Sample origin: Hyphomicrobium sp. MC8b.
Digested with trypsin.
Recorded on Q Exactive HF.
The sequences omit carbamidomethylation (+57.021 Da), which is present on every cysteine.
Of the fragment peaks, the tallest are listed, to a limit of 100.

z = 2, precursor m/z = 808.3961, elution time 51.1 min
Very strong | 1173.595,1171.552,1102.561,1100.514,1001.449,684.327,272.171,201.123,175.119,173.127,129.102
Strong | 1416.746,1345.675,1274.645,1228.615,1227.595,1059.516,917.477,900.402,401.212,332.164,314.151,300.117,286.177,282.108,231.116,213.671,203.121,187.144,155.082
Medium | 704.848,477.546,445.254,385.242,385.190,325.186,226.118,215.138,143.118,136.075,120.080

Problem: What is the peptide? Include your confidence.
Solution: {"MVTIAVTSEPADEPR": "90%"}

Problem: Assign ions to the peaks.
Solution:
ion	m/z
y1	175.119
y2	272.171
y3	401.212
y6	684.327
y8	900.402
y9	1001.449
y10	1100.514
y11	1171.552
b2	231.116
b3	332.164
b3-H2O	314.151
a2	203.121
int VT-CO	173.127
int TI-CO	187.144
int VT	201.123
int TI	215.138
int TIA	286.177
int VTIA	385.242

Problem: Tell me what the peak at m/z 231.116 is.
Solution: The ion b2 accounts for m/z 231.116: the first 2 residues (MV), charge 1+.

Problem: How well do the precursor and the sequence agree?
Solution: The theoretical value, m/z 808.4034, yields a relative error of -9.1 ppm.

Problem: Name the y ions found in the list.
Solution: y1, y2, y3, y6, y8, y9, y10 and y11.

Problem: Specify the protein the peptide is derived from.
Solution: NAD(P) transhydrogenase subunit alpha part 1 (SAMN04488557_0613, A0A1I7MWR2, Hyphomicrobium facile), residues 1 to 15.